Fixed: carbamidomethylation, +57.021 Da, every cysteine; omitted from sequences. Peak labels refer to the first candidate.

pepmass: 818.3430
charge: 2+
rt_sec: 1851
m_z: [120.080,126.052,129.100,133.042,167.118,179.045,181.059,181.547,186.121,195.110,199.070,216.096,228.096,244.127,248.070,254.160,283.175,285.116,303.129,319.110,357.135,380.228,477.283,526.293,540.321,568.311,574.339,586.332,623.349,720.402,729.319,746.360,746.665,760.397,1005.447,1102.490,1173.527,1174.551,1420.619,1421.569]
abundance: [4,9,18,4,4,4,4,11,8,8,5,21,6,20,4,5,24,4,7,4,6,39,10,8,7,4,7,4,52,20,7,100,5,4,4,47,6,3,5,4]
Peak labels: 179.045 [y1 +C], 746.360 [y6], 1005.447 [y9 +GSD], 1102.490 [y10 +P], 1173.527 [y11 +A], 1420.619 [y13 +SC], 216.096 [b2 +SQ], 303.129 [b3 +S], 729.319 [b14^2+], 199.070 [b2-17], 285.116 [b3-18], 248.070 [SC internal], 254.160 [PR internal], 133.042 [imm C(cam)]
Sequences that fit:
1) SQSCAPGSDPRSNLC (confidence 0.99)
PTMs: only the fixed ones | Theoretical neutral mass: 1634.6777 Da | Intensity explained: 43% | From protein: Lactotransferrin (LTF, P02788) | Observed mass: 1634.671 Da | Residues whose order the peaks leave open: S1-Q2, G7-D9, P10-L14

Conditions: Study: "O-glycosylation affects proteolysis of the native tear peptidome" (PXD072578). The biological material was derived from Homo sapiens. Endogenous (native) tear fluid peptides were profiled to characterise circulating O-glycopeptides and how O-glycan proximity affects proteolytic cleavage. Tear fluid from two individual donors and one pooled sample was analysed label-free without enzymatic digestion. Recorded for this sample: material: tear fluid; extract: endogenous peptides (10 kDa filtrate). Protease digestion: not performed. Setup: Orbitrap Eclipse, HCD.